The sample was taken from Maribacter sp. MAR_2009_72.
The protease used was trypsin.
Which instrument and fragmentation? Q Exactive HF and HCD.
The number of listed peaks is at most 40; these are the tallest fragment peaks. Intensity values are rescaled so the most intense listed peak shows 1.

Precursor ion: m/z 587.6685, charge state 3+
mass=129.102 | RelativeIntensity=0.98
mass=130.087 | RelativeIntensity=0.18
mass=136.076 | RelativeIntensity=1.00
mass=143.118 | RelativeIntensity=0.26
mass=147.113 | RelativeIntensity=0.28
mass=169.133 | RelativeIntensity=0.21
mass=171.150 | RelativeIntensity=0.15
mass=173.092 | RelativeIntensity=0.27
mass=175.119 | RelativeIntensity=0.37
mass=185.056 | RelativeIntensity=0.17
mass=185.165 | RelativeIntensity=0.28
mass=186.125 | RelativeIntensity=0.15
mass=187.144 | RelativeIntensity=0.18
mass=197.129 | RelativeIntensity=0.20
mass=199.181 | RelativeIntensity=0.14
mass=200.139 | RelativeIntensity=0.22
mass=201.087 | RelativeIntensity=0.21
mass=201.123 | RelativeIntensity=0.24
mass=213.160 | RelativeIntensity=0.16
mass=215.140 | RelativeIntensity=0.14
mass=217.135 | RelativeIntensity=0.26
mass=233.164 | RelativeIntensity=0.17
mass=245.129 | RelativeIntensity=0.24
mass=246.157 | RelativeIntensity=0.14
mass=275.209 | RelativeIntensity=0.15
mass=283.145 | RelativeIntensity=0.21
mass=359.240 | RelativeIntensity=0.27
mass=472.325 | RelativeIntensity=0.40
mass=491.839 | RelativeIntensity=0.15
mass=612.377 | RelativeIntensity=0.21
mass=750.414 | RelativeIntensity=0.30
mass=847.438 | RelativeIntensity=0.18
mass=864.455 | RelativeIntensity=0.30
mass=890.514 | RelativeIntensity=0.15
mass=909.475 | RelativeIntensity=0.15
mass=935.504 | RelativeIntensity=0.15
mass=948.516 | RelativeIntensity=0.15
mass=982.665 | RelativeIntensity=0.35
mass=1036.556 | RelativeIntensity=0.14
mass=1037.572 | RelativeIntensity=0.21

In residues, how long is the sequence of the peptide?
16 residues in total.

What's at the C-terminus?
Arginine (R).

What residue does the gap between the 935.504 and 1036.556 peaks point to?
Gap of 101.052 observed, consistent with residue mass 101.048 for threonine (T).

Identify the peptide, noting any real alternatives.
GKIVDVLTANYDIIAR
Match confidence: confident, 99%

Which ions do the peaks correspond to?
175.119 is y1 +R, 246.157 is y2 +A, 359.240 is y3 +I, 472.325 is y4 +I, 750.414 is y6 +YD, 864.455 is y7 +N, 935.504 is y8 +A, 1036.556 is y9 +T, 186.125 is b2 +GK, 612.377 is b6, 847.438 is y7-NH3, 136.076 is imm Y

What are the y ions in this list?
y1, y2, y3, y4, y6, y7, y8 and y9.